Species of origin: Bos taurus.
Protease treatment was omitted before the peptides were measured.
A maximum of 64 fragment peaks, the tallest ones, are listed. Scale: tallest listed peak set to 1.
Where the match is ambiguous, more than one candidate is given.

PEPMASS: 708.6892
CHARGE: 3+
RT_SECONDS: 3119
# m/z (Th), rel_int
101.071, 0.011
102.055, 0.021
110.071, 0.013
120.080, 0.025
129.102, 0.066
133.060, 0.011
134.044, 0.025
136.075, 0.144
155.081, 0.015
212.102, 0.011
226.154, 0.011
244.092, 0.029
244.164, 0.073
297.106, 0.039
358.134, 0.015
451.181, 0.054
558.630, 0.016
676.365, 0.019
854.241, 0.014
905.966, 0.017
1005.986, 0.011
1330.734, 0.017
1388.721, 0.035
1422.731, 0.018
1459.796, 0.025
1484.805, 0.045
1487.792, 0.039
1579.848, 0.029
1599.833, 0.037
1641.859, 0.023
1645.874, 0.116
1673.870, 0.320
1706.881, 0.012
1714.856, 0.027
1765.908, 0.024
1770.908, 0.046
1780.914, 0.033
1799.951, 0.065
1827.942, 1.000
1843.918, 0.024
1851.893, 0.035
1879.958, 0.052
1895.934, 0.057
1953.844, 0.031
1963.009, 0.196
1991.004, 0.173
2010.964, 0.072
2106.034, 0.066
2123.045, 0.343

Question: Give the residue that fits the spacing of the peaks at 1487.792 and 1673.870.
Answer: Gap: 186.078 | Match: tryptophan (W) | Residue mass: 186.079

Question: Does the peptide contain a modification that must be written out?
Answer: Nope.

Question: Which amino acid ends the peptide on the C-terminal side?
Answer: D = aspartate.

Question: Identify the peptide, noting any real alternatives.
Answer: LDDFRKSQELRVWPGYD
Estimated confidence: confident, 99%
Alternatives: none found

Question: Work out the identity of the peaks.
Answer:
m/z 101.071: immonium Q
m/z 102.055: immonium E
m/z 120.080: immonium F
m/z 134.044: y1
m/z 136.075: immonium Y
m/z 155.081: internal-PG
m/z 297.106: y2
m/z 451.181: y4
m/z 905.966: b15-NH3^2+
m/z 1005.986: y16^2+
m/z 1388.721: b11
m/z 1459.796: a12
m/z 1487.792: b12
m/z 1645.874: a13
m/z 1673.870: b13
m/z 1770.908: b14
m/z 1780.914: y14
m/z 1799.951: a15
m/z 1827.942: b15
m/z 1895.934: y15
m/z 1963.009: a16
m/z 1991.004: b16
m/z 2010.964: y16

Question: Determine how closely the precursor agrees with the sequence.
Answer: m/z calculated: 708.6885. Resulting error: +1.0 ppm.